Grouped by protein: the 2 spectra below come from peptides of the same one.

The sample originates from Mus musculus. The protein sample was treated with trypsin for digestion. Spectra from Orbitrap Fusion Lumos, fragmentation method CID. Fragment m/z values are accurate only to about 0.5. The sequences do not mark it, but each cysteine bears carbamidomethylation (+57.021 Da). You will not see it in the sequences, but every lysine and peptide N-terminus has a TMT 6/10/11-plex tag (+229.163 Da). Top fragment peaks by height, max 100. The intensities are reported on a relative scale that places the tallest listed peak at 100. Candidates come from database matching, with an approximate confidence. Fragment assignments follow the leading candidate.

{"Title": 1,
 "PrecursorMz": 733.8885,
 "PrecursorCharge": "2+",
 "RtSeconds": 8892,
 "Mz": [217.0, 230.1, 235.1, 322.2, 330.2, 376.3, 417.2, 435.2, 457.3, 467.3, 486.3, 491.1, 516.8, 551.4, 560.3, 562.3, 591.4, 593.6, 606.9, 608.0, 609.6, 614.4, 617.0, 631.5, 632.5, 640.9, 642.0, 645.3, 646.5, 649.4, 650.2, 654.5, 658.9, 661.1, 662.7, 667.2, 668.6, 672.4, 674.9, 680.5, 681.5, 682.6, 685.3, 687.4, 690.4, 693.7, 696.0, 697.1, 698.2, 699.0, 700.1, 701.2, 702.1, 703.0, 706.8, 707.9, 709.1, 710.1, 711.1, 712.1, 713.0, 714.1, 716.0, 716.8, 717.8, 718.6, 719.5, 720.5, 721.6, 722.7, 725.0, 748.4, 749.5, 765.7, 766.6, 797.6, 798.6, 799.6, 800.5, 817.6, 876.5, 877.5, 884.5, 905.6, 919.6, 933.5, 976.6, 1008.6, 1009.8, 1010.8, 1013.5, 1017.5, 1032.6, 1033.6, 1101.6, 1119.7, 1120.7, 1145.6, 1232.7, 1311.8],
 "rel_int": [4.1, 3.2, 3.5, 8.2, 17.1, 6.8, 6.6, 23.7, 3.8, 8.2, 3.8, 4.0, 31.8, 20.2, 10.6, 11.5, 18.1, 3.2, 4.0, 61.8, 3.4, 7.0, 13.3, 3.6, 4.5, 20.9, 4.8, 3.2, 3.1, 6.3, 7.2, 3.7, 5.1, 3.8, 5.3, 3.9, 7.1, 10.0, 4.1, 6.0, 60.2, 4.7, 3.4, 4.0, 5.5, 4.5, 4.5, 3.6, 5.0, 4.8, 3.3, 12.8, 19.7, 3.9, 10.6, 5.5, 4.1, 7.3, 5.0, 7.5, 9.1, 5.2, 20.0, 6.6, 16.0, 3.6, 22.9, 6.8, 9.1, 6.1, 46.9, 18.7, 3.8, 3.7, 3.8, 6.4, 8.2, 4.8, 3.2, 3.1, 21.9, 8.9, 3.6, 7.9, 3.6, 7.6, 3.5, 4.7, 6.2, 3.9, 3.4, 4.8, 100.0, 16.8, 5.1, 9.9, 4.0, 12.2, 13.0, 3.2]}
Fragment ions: 235.1 (y2), 435.2 (y4), 591.4 (y6), 719.5 (y7), 976.6 (y10), 562.3 (b3), 649.4 (b4), 748.4 (b5), 876.5 (b6), 933.5 (b7), 1032.6 (b8), 1119.7 (b9), 1232.7 (b10), 330.2 (y3-H2O), 417.2 (y4-H2O), 1101.6 (b9-H2O), 725.0 (p-H2O++), 749.5 (b5 M+1), 877.5 (b6 M+1), 1033.6 (b8 M+1), 1120.7 (b9 M+1)
Best candidate: NFASVQGVSLES (99%)

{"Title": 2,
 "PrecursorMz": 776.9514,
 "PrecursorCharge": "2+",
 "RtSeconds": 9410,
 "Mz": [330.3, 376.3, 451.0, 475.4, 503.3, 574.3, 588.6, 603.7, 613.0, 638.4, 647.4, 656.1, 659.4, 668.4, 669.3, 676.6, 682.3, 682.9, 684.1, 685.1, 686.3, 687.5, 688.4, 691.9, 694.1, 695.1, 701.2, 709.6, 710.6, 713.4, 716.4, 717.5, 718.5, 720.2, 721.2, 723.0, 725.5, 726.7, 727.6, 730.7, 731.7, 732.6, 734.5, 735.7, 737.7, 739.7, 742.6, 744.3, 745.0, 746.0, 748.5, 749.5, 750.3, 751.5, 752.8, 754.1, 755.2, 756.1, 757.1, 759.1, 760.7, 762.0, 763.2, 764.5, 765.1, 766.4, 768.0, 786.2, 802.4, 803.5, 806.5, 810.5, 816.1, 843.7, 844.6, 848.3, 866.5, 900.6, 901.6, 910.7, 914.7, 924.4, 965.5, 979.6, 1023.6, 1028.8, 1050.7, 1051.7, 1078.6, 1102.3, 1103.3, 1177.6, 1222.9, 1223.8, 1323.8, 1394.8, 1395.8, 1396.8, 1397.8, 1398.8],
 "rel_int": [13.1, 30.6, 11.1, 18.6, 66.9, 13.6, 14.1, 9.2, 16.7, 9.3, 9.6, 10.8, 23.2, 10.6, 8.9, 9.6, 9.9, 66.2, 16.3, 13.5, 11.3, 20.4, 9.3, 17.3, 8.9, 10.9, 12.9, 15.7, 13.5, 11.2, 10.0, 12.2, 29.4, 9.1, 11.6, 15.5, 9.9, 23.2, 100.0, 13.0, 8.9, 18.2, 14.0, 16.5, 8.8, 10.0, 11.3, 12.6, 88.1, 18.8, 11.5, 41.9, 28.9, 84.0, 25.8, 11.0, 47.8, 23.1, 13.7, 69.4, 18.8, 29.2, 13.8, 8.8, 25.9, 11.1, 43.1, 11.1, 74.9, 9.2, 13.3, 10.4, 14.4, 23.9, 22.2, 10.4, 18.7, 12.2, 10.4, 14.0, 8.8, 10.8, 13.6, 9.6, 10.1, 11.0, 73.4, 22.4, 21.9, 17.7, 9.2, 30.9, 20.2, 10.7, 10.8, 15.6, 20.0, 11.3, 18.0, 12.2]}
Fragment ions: 376.3 (y1), 475.4 (y2), 588.6 (y3), 751.5 (y4), 866.5 (y5), 979.6 (y6), 1050.7 (y7), 503.3 (b3), 574.3 (b4), 687.5 (b5), 802.4 (b6), 965.5 (b7), 1078.6 (b8), 1177.6 (b9), 768.0 (p-H2O++), 688.4 (b5 M+1), 803.5 (b6 M+1), 1051.7 (y7 M+1)
Best candidate: TGDAIDYLVK (99%)

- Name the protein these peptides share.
  Collagen alpha-1(XII) chain (Col12a1, Q60847).